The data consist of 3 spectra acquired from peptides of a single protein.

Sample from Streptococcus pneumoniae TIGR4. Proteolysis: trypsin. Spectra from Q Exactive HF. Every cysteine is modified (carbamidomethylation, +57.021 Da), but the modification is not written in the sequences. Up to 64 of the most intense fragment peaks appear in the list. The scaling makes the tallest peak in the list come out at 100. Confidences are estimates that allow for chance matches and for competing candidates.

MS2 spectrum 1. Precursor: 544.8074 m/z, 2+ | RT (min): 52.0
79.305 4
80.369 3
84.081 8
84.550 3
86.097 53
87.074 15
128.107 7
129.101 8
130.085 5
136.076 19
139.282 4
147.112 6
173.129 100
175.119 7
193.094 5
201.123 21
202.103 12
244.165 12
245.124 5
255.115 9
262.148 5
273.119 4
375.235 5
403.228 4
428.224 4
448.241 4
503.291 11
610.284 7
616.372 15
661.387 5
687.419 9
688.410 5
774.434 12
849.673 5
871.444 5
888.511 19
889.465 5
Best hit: SINSALQLSR (prob. 0.99)
Assignments:
  175.12 y1
  262.15 y2
  375.24 y3
  503.29 y4
  616.37 y5
  687.42 y6
  774.43 y7
  201.12 b2
  245.12 y2-NH3
  173.13 a2
  273.12 int. NSA
  86.10 imm. L/I

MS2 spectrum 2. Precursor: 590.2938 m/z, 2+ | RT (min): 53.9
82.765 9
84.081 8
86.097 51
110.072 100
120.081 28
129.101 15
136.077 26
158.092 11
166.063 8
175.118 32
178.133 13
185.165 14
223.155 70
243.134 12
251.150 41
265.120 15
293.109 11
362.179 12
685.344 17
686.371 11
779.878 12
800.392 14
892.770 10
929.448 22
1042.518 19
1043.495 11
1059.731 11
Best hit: HLEDVTYFR (prob. 0.99)
Assignments:
  175.12 y1
  800.39 y6
  1042.52 y8
  251.15 b2
  158.09 y1-NH3
  362.18 b3-H2O
  223.16 a2
  243.13 int. LE
  265.12 int. TY
  86.10 imm. L/I
  110.07 imm. H
  120.08 imm. F
  136.08 imm. Y

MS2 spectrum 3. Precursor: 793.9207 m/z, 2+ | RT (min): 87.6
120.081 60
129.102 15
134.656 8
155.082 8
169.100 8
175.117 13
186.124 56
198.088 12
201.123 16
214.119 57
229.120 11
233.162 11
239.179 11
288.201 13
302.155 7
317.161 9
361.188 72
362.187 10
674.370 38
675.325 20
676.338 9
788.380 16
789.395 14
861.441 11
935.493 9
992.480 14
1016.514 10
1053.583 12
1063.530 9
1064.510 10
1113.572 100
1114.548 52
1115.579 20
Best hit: NVFIPGVADWAELR (prob. 0.99)
Assignments:
  175.12 y1
  288.20 y2
  674.37 y5
  789.40 y6
  1016.51 y9
  1113.57 y10
  214.12 b2
  361.19 b3
  186.12 a2
  155.08 int. PG
  120.08 imm. F

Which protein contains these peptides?
Ribonucleoside-diphosphate reductase (nrdE, A0A0H2UQ44).

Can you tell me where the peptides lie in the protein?
HLEDVTYFR (5-13), SINSALQLSR (187-196), NVFIPGVADWAELR (549-562).

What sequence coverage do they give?
covered=33; length=719 residues; coverage=5%